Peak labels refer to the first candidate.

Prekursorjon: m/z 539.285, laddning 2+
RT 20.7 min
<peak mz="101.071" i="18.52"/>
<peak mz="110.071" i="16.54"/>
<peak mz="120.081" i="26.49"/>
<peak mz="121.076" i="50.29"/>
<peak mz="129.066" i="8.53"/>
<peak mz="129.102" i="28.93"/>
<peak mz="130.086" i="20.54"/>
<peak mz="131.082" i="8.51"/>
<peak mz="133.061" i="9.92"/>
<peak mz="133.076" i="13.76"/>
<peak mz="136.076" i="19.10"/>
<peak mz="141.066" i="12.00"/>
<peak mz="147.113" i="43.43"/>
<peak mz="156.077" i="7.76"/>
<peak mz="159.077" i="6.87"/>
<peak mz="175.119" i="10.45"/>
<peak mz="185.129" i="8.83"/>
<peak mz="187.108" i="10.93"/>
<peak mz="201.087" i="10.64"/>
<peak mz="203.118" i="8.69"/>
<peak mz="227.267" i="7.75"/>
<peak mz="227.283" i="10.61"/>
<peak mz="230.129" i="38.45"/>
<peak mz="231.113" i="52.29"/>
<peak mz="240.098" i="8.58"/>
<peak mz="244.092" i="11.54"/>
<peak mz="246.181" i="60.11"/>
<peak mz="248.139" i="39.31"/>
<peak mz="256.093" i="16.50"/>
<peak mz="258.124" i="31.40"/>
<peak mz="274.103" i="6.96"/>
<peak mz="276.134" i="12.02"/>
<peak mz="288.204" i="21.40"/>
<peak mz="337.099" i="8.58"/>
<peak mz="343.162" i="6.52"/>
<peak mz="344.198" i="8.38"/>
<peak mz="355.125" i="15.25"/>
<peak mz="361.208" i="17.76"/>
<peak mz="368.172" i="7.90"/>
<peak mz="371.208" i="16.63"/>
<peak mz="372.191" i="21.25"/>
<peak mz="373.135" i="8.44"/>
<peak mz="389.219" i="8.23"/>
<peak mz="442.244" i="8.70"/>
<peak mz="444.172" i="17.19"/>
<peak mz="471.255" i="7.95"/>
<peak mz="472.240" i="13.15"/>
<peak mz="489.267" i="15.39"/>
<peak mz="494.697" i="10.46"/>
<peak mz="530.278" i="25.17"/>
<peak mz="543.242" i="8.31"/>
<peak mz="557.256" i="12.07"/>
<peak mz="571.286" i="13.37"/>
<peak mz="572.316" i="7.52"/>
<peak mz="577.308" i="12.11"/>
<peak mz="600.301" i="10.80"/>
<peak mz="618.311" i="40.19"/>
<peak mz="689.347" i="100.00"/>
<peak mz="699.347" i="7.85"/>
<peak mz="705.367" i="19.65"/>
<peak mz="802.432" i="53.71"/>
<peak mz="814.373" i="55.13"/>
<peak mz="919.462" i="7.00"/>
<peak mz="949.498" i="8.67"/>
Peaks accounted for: a1 (101.071), Imm-F (120.081), y1-H2O (129.102), y1-NH3 (130.086), y1 (147.113), int. LA (185.129), int. AE (201.087), int. QD (244.092), y2 (246.181), a2 (248.139), b2-H2O (258.124), b2 (276.134), int. QDV (343.162), int. EQD-H2O (355.125), y3 (361.208), b3-H2O (371.208), b3-NH3 (372.191), int. EQD (373.135), b3 (389.219), b4-H2O (442.244), int. AEQD (444.172), y4-H2O (471.255), y4-NH3 (472.240), y4 (489.267), parent-H2O++ (530.278), b5-H2O (571.286), y5-H2O (600.301), y5 (618.311), y6 (689.347), b6-H2O (699.347), y7 (802.432), b7-H2O (814.373), y8 (949.498)
ID: QFLAEQDVK, confident, 99%
Modified residues: none; Calculated mass: 1076.5502 Da; Neutral mass: 1076.555 Da; Cleavage: one end was not made by the enzyme; Order not fixed by the main ion series: none

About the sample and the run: The digesting enzyme was trypsin. The method of fragmentation was HCD.